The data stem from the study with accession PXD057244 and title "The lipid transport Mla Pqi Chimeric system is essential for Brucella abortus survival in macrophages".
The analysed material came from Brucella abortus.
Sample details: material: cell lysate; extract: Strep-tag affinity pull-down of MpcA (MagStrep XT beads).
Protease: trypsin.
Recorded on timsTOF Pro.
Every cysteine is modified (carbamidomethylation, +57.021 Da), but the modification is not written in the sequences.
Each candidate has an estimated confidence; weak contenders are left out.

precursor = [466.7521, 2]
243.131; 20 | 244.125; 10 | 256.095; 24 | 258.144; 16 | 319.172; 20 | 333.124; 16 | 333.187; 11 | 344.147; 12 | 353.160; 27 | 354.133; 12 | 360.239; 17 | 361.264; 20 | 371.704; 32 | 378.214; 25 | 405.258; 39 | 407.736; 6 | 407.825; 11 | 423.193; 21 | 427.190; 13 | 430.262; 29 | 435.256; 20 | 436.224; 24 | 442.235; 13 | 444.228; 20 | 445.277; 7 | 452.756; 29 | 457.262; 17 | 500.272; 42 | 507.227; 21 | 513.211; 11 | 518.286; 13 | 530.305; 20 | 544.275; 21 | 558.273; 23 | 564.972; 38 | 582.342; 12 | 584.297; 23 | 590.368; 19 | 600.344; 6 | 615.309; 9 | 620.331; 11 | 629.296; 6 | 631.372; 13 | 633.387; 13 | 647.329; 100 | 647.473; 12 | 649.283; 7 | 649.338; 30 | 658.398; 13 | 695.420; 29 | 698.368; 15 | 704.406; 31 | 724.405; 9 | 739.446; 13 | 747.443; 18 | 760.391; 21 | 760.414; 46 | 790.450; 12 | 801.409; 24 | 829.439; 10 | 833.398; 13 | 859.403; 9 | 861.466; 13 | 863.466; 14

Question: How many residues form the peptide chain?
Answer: It has 8 residues.

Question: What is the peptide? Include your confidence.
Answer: {"ATIEEIEK": 0.98}

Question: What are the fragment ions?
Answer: y2-H2O at 258.144 | y6-H2O^2 at 371.704 | y4-H2O at 500.272 | y4 at 518.286 | y5 at 647.329 | y6 at 760.414 | y7 at 861.466

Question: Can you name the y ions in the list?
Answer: y4, y5, y6 and y7.